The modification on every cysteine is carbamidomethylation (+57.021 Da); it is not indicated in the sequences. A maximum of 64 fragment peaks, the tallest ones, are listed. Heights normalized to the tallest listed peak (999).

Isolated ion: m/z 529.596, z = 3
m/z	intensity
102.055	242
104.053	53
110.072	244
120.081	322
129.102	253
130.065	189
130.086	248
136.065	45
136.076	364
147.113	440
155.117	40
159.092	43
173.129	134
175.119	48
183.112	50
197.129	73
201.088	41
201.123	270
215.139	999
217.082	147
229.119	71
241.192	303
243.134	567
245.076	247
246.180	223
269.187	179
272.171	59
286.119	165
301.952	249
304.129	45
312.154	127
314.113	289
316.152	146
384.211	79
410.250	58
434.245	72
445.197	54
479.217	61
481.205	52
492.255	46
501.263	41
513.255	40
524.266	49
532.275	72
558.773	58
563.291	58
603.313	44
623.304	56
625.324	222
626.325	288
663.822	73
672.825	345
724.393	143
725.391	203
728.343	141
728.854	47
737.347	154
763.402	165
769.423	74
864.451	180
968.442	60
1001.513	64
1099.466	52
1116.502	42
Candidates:
* IESDLEMGDTIHVK (strong, 90%)
Modifications: none; Monoisotopic mass: 1585.7658 Da; Matched intensity: 44%; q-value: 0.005; From protein: ALA-interacting subunit 3 (ALIS3, Q9SLK2); Location: 261-274; Taxon: Arabidopsis thaliana; Neutral mass: 1585.766 Da; Residues the ladder does not order: S3-D4, L5-M7, G8-H12
Labelled peaks: {"y1": 147.113, "y2": 246.180, "y7": 769.423, "y12^2": 672.825, "y13^2": 737.347, "b2": 243.134, "b4": 445.197, "y1-H2O": 129.102, "y1-NH3": 130.086, "y10-NH3^2": 563.291, "y12-H2O^2": 663.822, "y13-H2O^2": 728.343, "b3-H2O": 312.154, "a2": 215.139, "internal SDL": 316.152, "Imm-E": 102.055, "Imm-M": 104.053, "Imm-H": 110.072}

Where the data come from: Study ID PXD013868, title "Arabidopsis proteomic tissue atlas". In terms of species, the sample is from Arabidopsis thaliana. Peptides were produced with trypsin as the protease. Which instrument and fragmentation? Q Exactive HF and HCD.